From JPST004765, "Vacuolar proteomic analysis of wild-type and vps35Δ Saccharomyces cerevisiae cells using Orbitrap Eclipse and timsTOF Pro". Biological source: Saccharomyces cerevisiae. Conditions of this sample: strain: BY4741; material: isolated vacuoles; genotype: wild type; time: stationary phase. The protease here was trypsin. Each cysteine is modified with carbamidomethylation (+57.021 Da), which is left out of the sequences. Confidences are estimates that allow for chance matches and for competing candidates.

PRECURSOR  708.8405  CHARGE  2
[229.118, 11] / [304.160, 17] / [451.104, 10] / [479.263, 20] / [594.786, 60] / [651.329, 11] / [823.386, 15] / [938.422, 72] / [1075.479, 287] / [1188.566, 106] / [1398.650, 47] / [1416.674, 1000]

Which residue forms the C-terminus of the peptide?
Residue: arginine (R).

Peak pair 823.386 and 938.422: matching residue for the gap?
Observed difference: 115.036. Matching residue: aspartate (D). Residue mass: 115.027.

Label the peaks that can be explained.
304.160 y(2)+ +ER; 823.386 y(6)+; 938.422 y(7)+ +D; 1075.479 y(8)+ +H; 1188.566 y(9)+ +I; 594.786 y(9)++; 651.329 y(10)++ +L; 229.118 b(2)+ +DL; 479.263 b(4)+ +IH; 1416.674 precursor+

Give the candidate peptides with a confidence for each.
  DLIHDNYIEER [0.99]

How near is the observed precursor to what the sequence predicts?
m/z (calc) = 708.8413; error = -1.2 ppm.

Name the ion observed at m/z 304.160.
That's y(2)+ at m/z 304.160, in other words the last 2 residues (ER), charge 1+.